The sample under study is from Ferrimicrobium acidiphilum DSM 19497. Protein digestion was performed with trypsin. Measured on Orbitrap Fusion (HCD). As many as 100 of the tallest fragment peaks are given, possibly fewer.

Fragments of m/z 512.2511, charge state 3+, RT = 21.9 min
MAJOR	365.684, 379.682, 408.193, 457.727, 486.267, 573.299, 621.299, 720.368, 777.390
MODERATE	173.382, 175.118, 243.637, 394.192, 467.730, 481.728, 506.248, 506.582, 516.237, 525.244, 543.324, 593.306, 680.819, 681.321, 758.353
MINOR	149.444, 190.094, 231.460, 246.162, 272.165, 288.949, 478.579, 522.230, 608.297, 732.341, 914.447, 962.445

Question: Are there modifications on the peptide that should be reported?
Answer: Negative.

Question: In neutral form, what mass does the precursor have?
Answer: 1533.731 Da = 3 × (m/z − 1.00728).

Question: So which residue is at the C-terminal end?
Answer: Arginine, R.

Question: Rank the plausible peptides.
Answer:
  YRDSVHGFSPVDR, probability 99%

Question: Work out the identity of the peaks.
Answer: 175.118 is y1, 486.267 is y4, 243.637 is y4++, 573.299 is y5, 720.368 is y6, 777.390 is y7, 914.447 is y8, 457.727 is y8++, 608.297 is y11++, 522.230 is b4, 621.299 is b5, 758.353 is b6, 379.682 is b6++, 408.193 is b7++, 962.445 is b8, 481.728 is b8++, 525.244 is b9++, 680.819 is b12++, 516.237 is b9-H2O++, 593.306 is a5, 506.248 is precursor-H2O+++, 506.582 is precursor-H2O+++ isotope, 681.321 is b12++ isotope

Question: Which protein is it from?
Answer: (S)-mandelate dehydrogenase (mdlB1, A0A0D8FUZ0), residues 195 to 207.

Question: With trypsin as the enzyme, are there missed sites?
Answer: Missed cleavage count: 1; located after R2.

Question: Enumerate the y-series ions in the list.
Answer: y1, y4, y5, y6, y7, y8 and y11.

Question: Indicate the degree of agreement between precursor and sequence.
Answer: Calculated m/z: 512.2514; error: -0.6 ppm.